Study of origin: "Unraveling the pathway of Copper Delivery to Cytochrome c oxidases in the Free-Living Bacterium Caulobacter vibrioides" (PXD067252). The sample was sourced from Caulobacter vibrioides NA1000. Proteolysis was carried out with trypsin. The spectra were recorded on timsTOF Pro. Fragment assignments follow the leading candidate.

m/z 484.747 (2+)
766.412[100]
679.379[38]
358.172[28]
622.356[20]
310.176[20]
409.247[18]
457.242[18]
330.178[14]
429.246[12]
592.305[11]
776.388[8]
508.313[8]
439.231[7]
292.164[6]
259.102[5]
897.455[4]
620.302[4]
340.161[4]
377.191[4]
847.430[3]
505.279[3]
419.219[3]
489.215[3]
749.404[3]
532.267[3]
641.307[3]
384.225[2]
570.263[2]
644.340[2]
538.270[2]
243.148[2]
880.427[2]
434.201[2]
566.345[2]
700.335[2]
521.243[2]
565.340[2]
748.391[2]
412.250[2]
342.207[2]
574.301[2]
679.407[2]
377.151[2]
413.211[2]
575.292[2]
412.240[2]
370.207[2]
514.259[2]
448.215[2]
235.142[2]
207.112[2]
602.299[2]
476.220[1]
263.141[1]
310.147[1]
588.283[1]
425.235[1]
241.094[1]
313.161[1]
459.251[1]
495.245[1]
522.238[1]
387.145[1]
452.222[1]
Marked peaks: {"y8": 766.412, "y7": 679.379, "y6": 622.356, "y2": 310.176, "y3": 409.247, "y4": 508.313, "y9": 897.455, "b8-H2O": 641.307, "y9-NH3": 880.427, "y5": 565.340, "y8-H2O": 748.391, "VY internal": 263.141}
Hits:
1) AMSGGGVVYK [99%]
Modified residues: none | Chemical formula: C42H69N11O13S | Matched intensity: 52% | Backbone bonds with an ion: 8 of 9 | Source protein: Acetyl esterase (CCNA_00810, A0A0H3C6L6) | Organism: Caulobacter vibrioides | Neutral mass: 967.479 Da